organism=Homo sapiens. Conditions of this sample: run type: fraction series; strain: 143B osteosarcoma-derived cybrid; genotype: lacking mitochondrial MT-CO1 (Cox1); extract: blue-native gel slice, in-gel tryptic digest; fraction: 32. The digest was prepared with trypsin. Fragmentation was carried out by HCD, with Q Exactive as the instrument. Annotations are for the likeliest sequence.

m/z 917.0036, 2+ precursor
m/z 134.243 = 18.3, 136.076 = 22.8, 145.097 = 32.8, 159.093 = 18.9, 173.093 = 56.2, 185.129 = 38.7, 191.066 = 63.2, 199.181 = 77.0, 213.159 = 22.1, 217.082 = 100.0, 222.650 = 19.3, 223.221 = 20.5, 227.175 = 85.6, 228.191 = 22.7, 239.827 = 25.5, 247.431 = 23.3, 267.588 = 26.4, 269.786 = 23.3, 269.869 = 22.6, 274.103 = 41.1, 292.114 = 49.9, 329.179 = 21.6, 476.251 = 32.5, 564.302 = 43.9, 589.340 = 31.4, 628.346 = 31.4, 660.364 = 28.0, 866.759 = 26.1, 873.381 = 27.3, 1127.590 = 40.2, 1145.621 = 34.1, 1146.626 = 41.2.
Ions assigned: 191.07 = y2 | 292.11 = y3 | 227.18 = b2 | 1145.62 = b12 | 274.10 = y3-H2O | 1127.59 = b12-H2O | 199.18 = a2 | 329.18 = int(GTAV) | 1146.63 = b12 iso1
Putative peptide: LLGESVGIFGTAVILATDG - 60%